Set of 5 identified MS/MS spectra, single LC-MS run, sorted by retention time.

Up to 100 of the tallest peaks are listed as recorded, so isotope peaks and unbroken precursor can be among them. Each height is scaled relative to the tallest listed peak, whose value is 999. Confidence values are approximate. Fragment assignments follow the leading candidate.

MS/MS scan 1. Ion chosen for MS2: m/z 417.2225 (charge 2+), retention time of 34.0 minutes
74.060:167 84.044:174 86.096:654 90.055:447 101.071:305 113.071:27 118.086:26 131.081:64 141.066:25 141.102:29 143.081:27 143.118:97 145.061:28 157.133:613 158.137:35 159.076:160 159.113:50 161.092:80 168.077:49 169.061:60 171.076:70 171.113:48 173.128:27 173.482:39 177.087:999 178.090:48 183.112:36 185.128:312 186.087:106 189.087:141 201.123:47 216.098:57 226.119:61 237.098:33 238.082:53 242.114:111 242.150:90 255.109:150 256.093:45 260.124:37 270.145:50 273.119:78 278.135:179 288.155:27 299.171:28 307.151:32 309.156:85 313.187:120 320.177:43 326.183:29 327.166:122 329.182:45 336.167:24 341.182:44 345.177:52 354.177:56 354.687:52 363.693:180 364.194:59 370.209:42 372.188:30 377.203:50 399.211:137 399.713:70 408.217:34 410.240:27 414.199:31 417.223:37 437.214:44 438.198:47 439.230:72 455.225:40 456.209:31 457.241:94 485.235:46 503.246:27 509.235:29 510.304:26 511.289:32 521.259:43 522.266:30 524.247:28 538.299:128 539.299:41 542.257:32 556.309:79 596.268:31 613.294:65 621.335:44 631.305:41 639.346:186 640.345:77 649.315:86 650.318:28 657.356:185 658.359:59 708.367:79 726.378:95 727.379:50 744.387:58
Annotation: 90.055 is y1+; 177.087 is y2+; 278.135 is y3+; 377.203 is y4+; 521.259 is y6+; 649.315 is y7+; 185.128 is b2+; 313.187 is b3+; 370.209 is b4+; 457.241 is b5+; 556.309 is b6+; 657.356 is b7+; 744.387 is b8+; 159.076 is y2-H2O+; 260.124 is y3-H2O+; 503.246 is y6-H2O+; 631.305 is y7-H2O+; 439.230 is b5-H2O+; 538.299 is b6-H2O+; 639.346 is b7-H2O+; 726.378 is b8-H2O+; 157.133 is a2+; 408.217 is precursor-H2O++; 417.223 is precursor++; 145.061 is int(GS); 161.092 is int(TS-CO); 171.076 is int(TS-H2O); 173.128 is int(VT-CO); 183.112 is int(VT-H2O); 186.087 is int(QG); 189.087 is int(TS); 201.123 is int(VT); 242.150 is int(LQ); 255.109 is int(QGS-H2O); 270.145 is int(SVT-H2O); 273.119 is int(QGS); 288.155 is int(SVT); 299.171 is int(LQG); 345.177 is int(GSVT); 372.188 is int(QGSV); 74.060 is imm T; 84.044 is imm Q-NH3; 86.096 is imm L/I; 101.071 is imm Q; 158.137 is a2+ isotope; 178.090 is y2+ isotope; 522.266 is y6+ isotope; 539.299 is b6-H2O+ isotope; 640.345 is b7-H2O+ isotope; 650.318 is y7+ isotope; 658.359 is b7+ isotope; 727.379 is b8-H2O+ isotope
ID: ALQGSVTSA
Confidence: firm
Chemical formula: C34H60N10O14
Protein match: Bromodomain-containing protein 2 (BRD2, P25440)
Order not fixed by the main ion series: A1-L2

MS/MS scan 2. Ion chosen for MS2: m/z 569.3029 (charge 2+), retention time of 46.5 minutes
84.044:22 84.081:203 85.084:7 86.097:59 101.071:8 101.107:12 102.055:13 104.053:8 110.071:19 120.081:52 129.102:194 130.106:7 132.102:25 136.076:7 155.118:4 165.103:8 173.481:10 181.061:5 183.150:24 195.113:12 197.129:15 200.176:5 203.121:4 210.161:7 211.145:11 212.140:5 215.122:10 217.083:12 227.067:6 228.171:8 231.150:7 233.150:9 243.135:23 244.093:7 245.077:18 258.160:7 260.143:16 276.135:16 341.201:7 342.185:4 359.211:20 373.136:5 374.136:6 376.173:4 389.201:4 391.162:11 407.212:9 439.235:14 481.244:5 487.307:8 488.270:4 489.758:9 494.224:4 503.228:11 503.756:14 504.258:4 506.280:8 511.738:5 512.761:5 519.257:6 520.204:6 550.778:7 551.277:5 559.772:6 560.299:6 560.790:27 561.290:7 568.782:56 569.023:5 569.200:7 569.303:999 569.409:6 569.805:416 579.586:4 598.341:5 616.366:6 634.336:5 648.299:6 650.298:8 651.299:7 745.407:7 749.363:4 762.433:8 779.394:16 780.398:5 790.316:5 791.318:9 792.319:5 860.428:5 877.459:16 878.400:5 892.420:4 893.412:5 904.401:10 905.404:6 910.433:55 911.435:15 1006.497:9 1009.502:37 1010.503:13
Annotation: 132.102 is y1+; 376.173 is y3+; 779.394 is y6+; 910.433 is y7+; 1009.502 is y8+; 228.171 is b2+; 359.211 is b3+; 487.307 is b4+; 762.433 is b6+; 877.459 is b7+; 439.235 is b7++; 1006.497 is b8+; 503.756 is b8++; 243.135 is y2-H2O+; 892.420 is y7-H2O+; 893.412 is y7-NH3+; 210.161 is b2-H2O+; 211.145 is b2-NH3+; 341.201 is b3-H2O+; 342.185 is b3-NH3+; 616.366 is b5-H2O+; 745.407 is b6-NH3+; 860.428 is b7-NH3+; 101.107 is a1+; 200.176 is a2+; 560.299 is precursor-H2O++; 560.790 is precursor-NH3++; 569.303 is precursor++; 373.136 is int(QDE); 391.162 is int(FQD); 407.212 is int(MKF); 506.280 is int(VMKF); 519.257 is int(KFQD); 520.204 is int(FQDE); 84.044 is imm E-H2O; 84.081 is imm K-NH3; 86.097 is imm L/I; 101.071 is imm Q; 102.055 is imm E; 104.053 is imm M; 120.081 is imm F; 85.084 is imm K-NH3 isotope; 504.258 is b8++ isotope; 561.290 is precursor-NH3++ isotope; 569.805 is precursor++ isotope; 780.398 is y6+ isotope; 911.435 is y7+ isotope; 1010.503 is y8+ isotope
ID: KVMKFQDEL
Confidence: firm
Chemical formula: C51H84N12O15S
Protein match: U2 snRNP-associated SURP motif-containing protein (U2SURP, O15042)
Order not fixed by the main ion series: F5-Q6

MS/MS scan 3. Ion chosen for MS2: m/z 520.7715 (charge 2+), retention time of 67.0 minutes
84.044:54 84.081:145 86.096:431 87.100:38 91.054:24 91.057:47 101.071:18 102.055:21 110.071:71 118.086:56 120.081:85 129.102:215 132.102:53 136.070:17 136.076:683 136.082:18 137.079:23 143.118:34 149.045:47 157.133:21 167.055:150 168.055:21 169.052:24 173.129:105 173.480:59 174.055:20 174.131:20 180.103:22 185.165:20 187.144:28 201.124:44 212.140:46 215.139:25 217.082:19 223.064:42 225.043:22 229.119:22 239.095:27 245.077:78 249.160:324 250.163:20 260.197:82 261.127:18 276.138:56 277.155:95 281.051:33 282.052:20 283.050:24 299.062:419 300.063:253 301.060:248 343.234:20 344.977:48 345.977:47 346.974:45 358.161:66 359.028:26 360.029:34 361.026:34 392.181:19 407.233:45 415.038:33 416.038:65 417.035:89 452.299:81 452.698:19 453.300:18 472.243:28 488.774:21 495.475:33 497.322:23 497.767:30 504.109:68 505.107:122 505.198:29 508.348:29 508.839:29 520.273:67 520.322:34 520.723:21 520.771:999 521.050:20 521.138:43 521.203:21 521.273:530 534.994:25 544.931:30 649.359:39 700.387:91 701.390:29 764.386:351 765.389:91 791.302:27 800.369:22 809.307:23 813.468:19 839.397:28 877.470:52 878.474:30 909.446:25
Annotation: 132.102 is y1+; 260.197 is y2+; 407.233 is y3+; 649.359 is y5+; 764.386 is y6+; 877.470 is y7+; 277.155 is b2+; 392.181 is b3+; 909.446 is b7+; 343.234 is y3-CH4SO+; 700.387 is y6-CH4SO+; 813.468 is y7-CH4SO+; 249.160 is a2+; 488.774 is precursor-CH4SO++; 520.771 is precursor++; 358.161 is int(LDE); 505.198 is int(DELM[+15.9949]); 84.044 is imm E-H2O; 84.081 is imm K-NH3; 86.096 is imm L/I; 102.055 is imm E; 136.076 is imm Y; 87.100 is imm L/I isotope; 137.079 is imm Y isotope; 250.163 is a2+ isotope; 701.390 is y6-CH4SO+ isotope; 765.389 is y6+ isotope; 878.474 is y7+ isotope
ID: YLDELM[+15.9949]KL
Confidence: firm
Chemical formula: C47H77N9O15S
Protein match: Ras GTPase-activating-like protein IQGAP1 (IQGAP1, P46940)
Order not fixed by the main ion series: E4-L5

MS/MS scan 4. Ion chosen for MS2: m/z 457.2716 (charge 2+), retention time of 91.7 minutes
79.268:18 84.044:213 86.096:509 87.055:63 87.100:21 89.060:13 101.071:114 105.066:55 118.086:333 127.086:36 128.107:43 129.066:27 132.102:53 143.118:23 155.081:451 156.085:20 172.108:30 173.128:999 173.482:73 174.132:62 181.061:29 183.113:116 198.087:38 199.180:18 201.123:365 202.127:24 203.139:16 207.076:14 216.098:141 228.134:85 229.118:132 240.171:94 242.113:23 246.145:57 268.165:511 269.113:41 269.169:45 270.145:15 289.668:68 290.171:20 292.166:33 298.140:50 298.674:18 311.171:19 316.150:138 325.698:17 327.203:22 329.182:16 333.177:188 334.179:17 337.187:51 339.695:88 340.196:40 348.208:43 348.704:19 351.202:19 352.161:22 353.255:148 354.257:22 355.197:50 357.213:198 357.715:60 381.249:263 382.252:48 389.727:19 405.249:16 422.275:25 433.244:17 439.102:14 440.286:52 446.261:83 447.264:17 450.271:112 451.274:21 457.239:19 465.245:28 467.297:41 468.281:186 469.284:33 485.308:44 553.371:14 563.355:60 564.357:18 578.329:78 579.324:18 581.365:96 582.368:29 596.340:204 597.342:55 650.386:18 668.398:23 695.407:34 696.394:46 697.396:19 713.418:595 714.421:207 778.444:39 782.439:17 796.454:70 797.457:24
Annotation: 118.086 is y1+; 246.145 is y2+; 333.177 is y3+; 446.261 is y4+; 713.418 is y7+; 201.123 is b2+; 355.197 is b4+; 468.281 is b5+; 581.365 is b6+; 668.398 is b7+; 796.454 is b8+; 228.134 is y2-H2O+; 229.118 is y2-NH3+; 316.150 is y3-NH3+; 695.407 is y7-H2O+; 696.394 is y7-NH3+; 183.113 is b2-H2O+; 337.187 is b4-H2O+; 450.271 is b5-H2O+; 563.355 is b6-H2O+; 650.386 is b7-H2O+; 778.444 is b8-H2O+; 173.128 is a2+; 327.203 is a4+; 440.286 is a5+; 553.371 is a6+; 127.086 is int(PG-CO); 155.081 is int(PG); 198.087 is int(SQ-H2O); 216.098 is int(SQ); 268.165 is int(LPG); 311.171 is int(LSQ-H2O); 329.182 is int(LSQ); 381.249 is int(LPGL); 596.340 is int(PGLLSQ); 84.044 is imm Q-NH3; 86.096 is imm L/I; 101.071 is imm Q; 87.100 is imm L/I isotope; 156.085 is int(PG) isotope; 174.132 is a2+ isotope; 202.127 is b2+ isotope; 269.169 is int(LPG) isotope; 334.179 is y3+ isotope; 382.252 is int(LPGL) isotope; 447.264 is y4+ isotope; 451.274 is b5-H2O+ isotope; 469.284 is b5+ isotope; 564.357 is b6-H2O+ isotope; 582.368 is b6+ isotope; 597.342 is int(PGLLSQ) isotope; 697.396 is y7-NH3+ isotope; 714.421 is y7+ isotope; 797.457 is b8+ isotope
ID: SLPGLLSQV
Confidence: firm
Chemical formula: C41H72N10O13
Protein match: Alsin (ALS2, Q96Q42)
Order not fixed by the main ion series: S1-L2, P3-G4

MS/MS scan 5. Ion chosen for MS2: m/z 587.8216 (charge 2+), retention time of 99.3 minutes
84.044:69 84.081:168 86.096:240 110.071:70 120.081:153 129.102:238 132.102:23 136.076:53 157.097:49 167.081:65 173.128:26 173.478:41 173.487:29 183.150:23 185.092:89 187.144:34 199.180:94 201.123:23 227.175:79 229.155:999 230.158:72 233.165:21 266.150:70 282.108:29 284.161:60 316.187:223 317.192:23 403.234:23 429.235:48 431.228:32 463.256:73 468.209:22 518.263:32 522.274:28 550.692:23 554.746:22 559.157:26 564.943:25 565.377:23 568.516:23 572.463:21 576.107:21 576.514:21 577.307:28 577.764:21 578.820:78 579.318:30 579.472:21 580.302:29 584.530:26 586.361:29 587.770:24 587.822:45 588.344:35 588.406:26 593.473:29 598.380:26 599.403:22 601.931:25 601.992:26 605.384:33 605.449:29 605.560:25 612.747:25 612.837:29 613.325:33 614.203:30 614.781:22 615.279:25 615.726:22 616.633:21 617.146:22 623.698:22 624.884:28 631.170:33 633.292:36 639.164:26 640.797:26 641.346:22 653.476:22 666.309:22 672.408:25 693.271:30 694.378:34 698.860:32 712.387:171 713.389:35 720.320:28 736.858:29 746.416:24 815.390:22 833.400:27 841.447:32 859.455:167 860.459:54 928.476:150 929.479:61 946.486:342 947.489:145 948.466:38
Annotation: 132.102 is y1+; 229.155 is y2+; 316.187 is y3+; 463.256 is y4+; 948.466 is y9+; 227.175 is b2+; 429.235 is b4+; 613.325 is b6+; 712.387 is b7+; 859.455 is b8+; 946.486 is b9+; 694.378 is b7-H2O+; 841.447 is b8-H2O+; 928.476 is b9-H2O+; 199.180 is a2+; 578.820 is precursor-H2O++; 587.822 is precursor++; 157.097 is int(PS-CO); 167.081 is int(PS-H2O); 173.128 is int(LS-CO); 185.092 is int(PS); 201.123 is int(LS); 266.150 is int(PSV-H2O); 284.161 is int(PSV); 431.228 is int(PSVF); 518.263 is int(PSVFS); 86.096 is imm L/I; 120.081 is imm F; 230.158 is y2+ isotope; 317.192 is y3+ isotope; 579.318 is precursor-H2O++ isotope; 713.389 is b7+ isotope; 860.459 is b8+ isotope; 929.479 is b9-H2O+ isotope; 947.489 is b9+ isotope
ID: ILSDPSVFSPL
Confidence: firm
Chemical formula: C55H87N11O17
Protein match: Histone-lysine N-methyltransferase 2A (KMT2A, Q03164)
Order not fixed by the main ion series: S3-D4, P5-S6

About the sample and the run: This one is from Homo sapiens. Sample conditions: run type: fraction series; strain: SK-N-MC expressing HLA-A*02:01; material: cells; health: Ewing sarcoma; treatment: interferon gamma; dose: 100 IU/mL; time: 24 h; extract: HLA class I peptides (bb7.2 immunoprecipitation); fraction: 9. The peptides went into the measurement without being digested by a protease. Data were collected with HCD fragmentation on Orbitrap Fusion.